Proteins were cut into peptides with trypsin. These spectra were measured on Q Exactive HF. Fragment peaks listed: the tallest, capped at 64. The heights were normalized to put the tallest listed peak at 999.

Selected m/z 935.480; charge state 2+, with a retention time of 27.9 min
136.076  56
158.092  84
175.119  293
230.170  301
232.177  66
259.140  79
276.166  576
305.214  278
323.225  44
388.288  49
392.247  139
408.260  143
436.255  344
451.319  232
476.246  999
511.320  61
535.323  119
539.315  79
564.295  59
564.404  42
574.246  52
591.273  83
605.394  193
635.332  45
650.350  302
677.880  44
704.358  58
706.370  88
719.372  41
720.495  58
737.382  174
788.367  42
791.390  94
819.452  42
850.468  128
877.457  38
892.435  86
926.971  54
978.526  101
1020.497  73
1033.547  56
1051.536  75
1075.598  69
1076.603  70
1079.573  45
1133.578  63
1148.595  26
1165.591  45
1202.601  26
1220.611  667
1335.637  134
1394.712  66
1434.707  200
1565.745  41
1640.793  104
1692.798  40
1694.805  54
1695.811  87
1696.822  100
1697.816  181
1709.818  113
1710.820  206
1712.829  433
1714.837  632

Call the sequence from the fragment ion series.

At charge 2+, a precursor m/z of 935.480 gives a neutral mass of 1868.945 Da.

Starting from water plus a proton (19.018), the y series reads from the C-terminus:
y1 175.119: +156.101 = R
y2 276.166: +101.047 = T
y4 476.246: +200.080 = a gap (could be A + E, in either order)
y5 591.273: +115.027 = D
y6 704.358: +113.085 = L/I
y7 791.390: +87.032 = S
y8 892.435: +101.045 = T
y9 1020.497: +128.062 = Q
y10 1133.578: +113.081 = L/I
y11 1220.611: +87.033 = S
y12 1335.637: +115.026 = D
y13 1434.707: +99.070 = V
Taking the last y ion from MH+ leaves 435.25 = M with the terminal +304.21

With a proton (1.007) as the starting point, the b ladder from the N-terminus reads:
b1 436.255: +435.248 = M with the terminal +304.21
b2 535.323: +99.068 = V
b3 650.350: +115.027 = D
b4 737.382: +87.032 = S
b5 850.468: +113.086 = L/I
b6 978.526: +128.058 = Q
b7 1079.573: +101.047 = T
b ion 1394.712: +315.139 = a gap (could be E + W, in either order)

These steps get as far as [TMTpro]-MVDSLQTSLD(200.080 Da)TR, leaving the gaps open. Read L as L or I.

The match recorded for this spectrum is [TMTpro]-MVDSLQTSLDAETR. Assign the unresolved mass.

Gap 200.080 -> AE (200.080)
Its calculated mass is 1868.947 Da, and the precursor gives 1868.945.

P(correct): 99%
Labelled peaks: 175.119: y1+, 276.166: y2+, 476.246: y4+, 591.273: y5+, 704.358: y6+, 791.390: y7+, 892.435: y8+, 1020.497: y9+, 1133.578: y10+, 1220.611: y11+, 1335.637: y12+, 1434.707: y13+, 436.255: b1+, 535.323: b2+, 650.350: b3+, 737.382: b4+, 850.468: b5+, 978.526: b6+, 1079.573: b7+, 1394.712: b10+, 158.092: y1-NH3+, 259.140: y2-NH3+, 574.246: y5-NH3+, 1202.601: y11-H2O+, 719.372: b4-H2O+, 1148.595: b8-H2O+, 408.260: a1+, 926.971: precursor-NH3++, 305.214: tag ion